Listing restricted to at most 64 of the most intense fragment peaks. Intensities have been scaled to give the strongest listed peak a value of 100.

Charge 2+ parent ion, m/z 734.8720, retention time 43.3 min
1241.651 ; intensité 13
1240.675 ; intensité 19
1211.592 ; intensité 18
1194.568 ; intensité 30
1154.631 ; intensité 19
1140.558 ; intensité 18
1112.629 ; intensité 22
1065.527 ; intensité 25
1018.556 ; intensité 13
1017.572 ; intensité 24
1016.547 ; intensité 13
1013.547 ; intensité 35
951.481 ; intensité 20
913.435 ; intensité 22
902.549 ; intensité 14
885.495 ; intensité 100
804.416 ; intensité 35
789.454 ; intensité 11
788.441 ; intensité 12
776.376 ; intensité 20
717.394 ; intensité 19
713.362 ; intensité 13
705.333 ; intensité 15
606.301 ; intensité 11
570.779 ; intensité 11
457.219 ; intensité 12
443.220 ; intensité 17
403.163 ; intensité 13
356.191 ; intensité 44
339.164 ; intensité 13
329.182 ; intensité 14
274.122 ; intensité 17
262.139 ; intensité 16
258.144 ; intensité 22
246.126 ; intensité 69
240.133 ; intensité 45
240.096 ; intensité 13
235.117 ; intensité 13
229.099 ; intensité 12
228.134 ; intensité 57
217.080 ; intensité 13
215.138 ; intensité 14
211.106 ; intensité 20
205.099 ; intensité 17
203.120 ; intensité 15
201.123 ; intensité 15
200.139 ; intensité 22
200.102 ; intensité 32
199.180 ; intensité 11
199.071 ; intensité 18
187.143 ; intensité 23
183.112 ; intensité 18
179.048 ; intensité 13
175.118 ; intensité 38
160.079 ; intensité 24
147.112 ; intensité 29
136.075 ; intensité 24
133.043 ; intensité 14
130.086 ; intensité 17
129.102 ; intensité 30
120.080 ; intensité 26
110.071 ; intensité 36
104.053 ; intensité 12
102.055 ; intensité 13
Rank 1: (+43.01)-TLAGGIHATDLNDK
Reliability: high
Modifications: carbamylation on the N-terminus
Chemical formula: C61H101N19O23
Intensity explained: 33%
Protein: Cystatin-D (CST5, P28325)
Observed mass: 1467.729 Da
Stretches of unproven order: T1-L2, T9-N12
Fragment annotation:
1241.651 ; intensité 13 unassigned
1240.675 ; intensité 19 unassigned
1211.592 ; intensité 18 y12
1194.568 ; intensité 30 y12-NH3
1154.631 ; intensité 19 unassigned
1140.558 ; intensité 18 y11
1112.629 ; intensité 22 unassigned
1065.527 ; intensité 25 y10-H2O
1018.556 ; intensité 13 unassigned
1017.572 ; intensité 24 unassigned
1016.547 ; intensité 13 unassigned
1013.547 ; intensité 35 unassigned
951.481 ; intensité 20 unassigned
913.435 ; intensité 22 y8
902.549 ; intensité 14 unassigned
885.495 ; intensité 100 unassigned
804.416 ; intensité 35 unassigned
789.454 ; intensité 11 unassigned
788.441 ; intensité 12 unassigned
776.376 ; intensité 20 y7
717.394 ; intensité 19 unassigned
713.362 ; intensité 13 unassigned
705.333 ; intensité 15 y6
606.301 ; intensité 11 y12 2+
570.779 ; intensité 11 y11 2+
457.219 ; intensité 12 y8 2+
443.220 ; intensité 17 b5
403.163 ; intensité 13 unassigned
356.191 ; intensité 44 unassigned
339.164 ; intensité 13 unassigned
329.182 ; intensité 14 b3
274.122 ; intensité 17 unassigned
262.139 ; intensité 16 y2
258.144 ; intensité 22 b2
246.126 ; intensité 69 unassigned
240.133 ; intensité 45 b2-H2O
240.096 ; intensité 13 unassigned
235.117 ; intensité 13 unassigned
229.099 ; intensité 12 unassigned
228.134 ; intensité 57 internal GGI
217.080 ; intensité 13 unassigned
215.138 ; intensité 14 unassigned
211.106 ; intensité 20 unassigned
205.099 ; intensité 17 unassigned
203.120 ; intensité 15 unassigned
201.123 ; intensité 15 unassigned
200.139 ; intensité 22 unassigned
200.102 ; intensité 32 unassigned
199.180 ; intensité 11 unassigned
199.071 ; intensité 18 unassigned
187.143 ; intensité 23 unassigned
183.112 ; intensité 18 unassigned
179.048 ; intensité 13 unassigned
175.118 ; intensité 38 unassigned
160.079 ; intensité 24 unassigned
147.112 ; intensité 29 y1
136.075 ; intensité 24 unassigned
133.043 ; intensité 14 unassigned
130.086 ; intensité 17 y1-NH3
129.102 ; intensité 30 y1-H2O
120.080 ; intensité 26 unassigned
110.071 ; intensité 36 imm H
104.053 ; intensité 12 unassigned
102.055 ; intensité 13 unassigned

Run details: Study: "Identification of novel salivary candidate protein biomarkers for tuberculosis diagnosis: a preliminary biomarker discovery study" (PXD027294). Sample species: Homo sapiens. Sample details: material: saliva. Digestion protease: trypsin. The peptide ions were fragmented by HCD; the mass spectrometer was Q Exactive.